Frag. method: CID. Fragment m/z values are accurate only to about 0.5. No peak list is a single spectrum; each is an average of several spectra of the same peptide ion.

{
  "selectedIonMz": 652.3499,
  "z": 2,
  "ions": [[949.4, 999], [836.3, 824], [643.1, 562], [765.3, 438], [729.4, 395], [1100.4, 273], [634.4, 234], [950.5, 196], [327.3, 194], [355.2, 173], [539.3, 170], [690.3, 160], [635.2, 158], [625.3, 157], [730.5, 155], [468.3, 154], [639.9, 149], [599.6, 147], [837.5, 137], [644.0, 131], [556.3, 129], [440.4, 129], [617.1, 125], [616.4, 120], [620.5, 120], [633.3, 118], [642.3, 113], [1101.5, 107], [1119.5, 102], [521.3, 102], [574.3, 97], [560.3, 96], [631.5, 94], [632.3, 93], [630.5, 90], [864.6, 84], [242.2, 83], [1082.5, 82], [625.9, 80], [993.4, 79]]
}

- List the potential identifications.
  LAGILADEM(+15.99)GLGK
Certainty: almost certain

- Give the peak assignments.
  765.3 [y7], 836.3 [y8], 949.4 [y9], 1119.5 [y11], 560.3 [y11^2+], 242.2 [b3], 355.2 [b4], 468.3 [b5], 539.3 [b6], 1100.4 [b11], 1082.5 [b11-H2O], 521.3 [y5 or b6-H2O], 643.1 [prec-H2O^2+], 950.5 [y9 iso1]

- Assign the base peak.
  m/z 949.4 = y9; the last 9 residues (LADEMGLGK), charge 1+.